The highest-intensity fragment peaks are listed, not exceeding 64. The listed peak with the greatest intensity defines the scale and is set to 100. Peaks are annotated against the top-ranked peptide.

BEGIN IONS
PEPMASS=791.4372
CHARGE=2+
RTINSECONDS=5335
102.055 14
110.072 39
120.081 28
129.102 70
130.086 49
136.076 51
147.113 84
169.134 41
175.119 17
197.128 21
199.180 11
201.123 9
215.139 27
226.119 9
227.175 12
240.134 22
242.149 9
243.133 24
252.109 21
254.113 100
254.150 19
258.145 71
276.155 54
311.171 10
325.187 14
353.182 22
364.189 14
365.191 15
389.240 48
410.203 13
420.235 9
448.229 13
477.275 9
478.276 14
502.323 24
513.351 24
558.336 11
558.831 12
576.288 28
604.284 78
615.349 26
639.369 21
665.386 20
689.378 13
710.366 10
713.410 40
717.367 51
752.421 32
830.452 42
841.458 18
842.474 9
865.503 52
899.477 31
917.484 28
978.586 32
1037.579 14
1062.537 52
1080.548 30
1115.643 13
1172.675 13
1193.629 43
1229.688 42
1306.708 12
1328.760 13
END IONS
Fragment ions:
m/z 147.113: y1
m/z 276.155: y2
m/z 389.240: y3
m/z 502.323: y4
m/z 665.386: y5
m/z 752.421: y6
m/z 865.503: y7
m/z 978.586: y8
m/z 1115.643: y9
m/z 1172.675: y10
m/z 1229.688: y11
m/z 615.349: y11++
m/z 1328.760: y12
m/z 713.410: y13++
m/z 254.113: b3
m/z 353.182: b4
m/z 410.203: b5
m/z 604.284: b7
m/z 717.367: b8
m/z 830.452: b9
m/z 917.484: b10
m/z 1080.548: b11
m/z 1193.629: b12
m/z 1306.708: b13
m/z 129.102: y1-H2O
m/z 130.086: y1-NH3
m/z 258.145: y2-H2O
m/z 899.477: b10-H2O
m/z 1062.537: b11-H2O
m/z 226.119: a3
m/z 325.187: a4
m/z 576.288: a7
m/z 169.134: int PV-CO
m/z 197.128: int PV
m/z 199.180: int IL-CO
m/z 201.123: int LS
m/z 215.139: int LE-CO
m/z 227.175: int IL
m/z 243.133: int LE
m/z 252.109: int GGH
m/z 254.150: int PVG
m/z 311.171: int PVGG
m/z 364.189: int LSY
m/z 365.191: int GGHI
m/z 448.229: int PVGGH
m/z 102.055: imm. E
m/z 110.072: imm. H
m/z 136.076: imm. Y
Peptide candidates:
* [Formyl]-GAPVGGHILSYLLEK	probable
PTMs: formylation on the N-terminus; Formula: C73H116N18O21; Mass error: +2.3 ppm; Cleavages seen: 13 of 14; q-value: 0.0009; From protein: Unconventional myosin-Ic (MYO1C, O00159); Residues: 210-224; Species: Homo sapiens; Observed mass: 1580.860 Da

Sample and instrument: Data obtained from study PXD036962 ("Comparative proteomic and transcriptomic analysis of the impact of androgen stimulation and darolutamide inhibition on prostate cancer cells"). Species: Homo sapiens. Sample details: strain: VCaP; material: prostate cancer cell line. The protein sample was treated with trypsin for digestion. Mass spectrometer Q Exactive Plus, fragmentation HCD.